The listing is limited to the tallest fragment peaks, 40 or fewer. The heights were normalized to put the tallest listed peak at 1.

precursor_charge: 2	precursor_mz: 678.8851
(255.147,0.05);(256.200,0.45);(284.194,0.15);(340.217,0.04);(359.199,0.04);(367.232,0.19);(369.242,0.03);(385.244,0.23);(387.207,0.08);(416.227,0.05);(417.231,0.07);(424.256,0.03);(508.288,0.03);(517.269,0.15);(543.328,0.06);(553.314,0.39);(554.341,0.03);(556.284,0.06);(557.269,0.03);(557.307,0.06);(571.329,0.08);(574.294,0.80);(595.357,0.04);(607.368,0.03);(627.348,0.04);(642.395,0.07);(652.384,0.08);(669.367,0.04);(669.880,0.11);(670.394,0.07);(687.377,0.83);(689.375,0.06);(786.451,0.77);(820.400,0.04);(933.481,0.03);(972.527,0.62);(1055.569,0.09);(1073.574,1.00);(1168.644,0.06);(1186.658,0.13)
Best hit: [+57.0215]-LLTWVIGTGSPR [0.85]
Monoisotopic mass: 1355.7561 Da; Precursor mass error: -0.4 ppm; Cleavages seen: 9 of 11; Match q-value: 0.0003; Organism: Homo sapiens; Observed mass: 1355.756 Da; Order taken from the database: S10-R12
Matched peaks: 255.147 = y2-NH3+ | 256.200 = a2+ | 284.194 = b2+ | 359.199 = y3+ | 367.232 = b3-H2O+ | 385.244 = b3+ | 416.227 = y4+ | 517.269 = y5+ | 543.328 = a4+ | 553.314 = b4-H2O+ | 556.284 = y6-H2O+ | 557.269 = y6-NH3+ | 571.329 = b4+ | 574.294 = y6+ | 642.395 = a5+ | 652.384 = b5-H2O+ | 669.367 = y7-H2O+ | 669.880 = p-H2O++ | 670.394 = b5+ | 687.377 = y7+ | 786.451 = y8+ | 972.527 = y9+ | 1055.569 = y10-H2O+ | 1073.574 = y10+ | 1168.644 = y11-H2O+ | 1186.658 = y11+

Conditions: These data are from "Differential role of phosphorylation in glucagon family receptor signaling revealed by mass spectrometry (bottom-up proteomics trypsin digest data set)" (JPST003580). The sample was sourced from Homo sapiens. Recorded for this sample: strain: FreeStyle 293-F; material: cells; treatment: biotinylated GCGR agonist; dose: 1 µM; time: 10 min. Proteolysis was carried out with trypsin.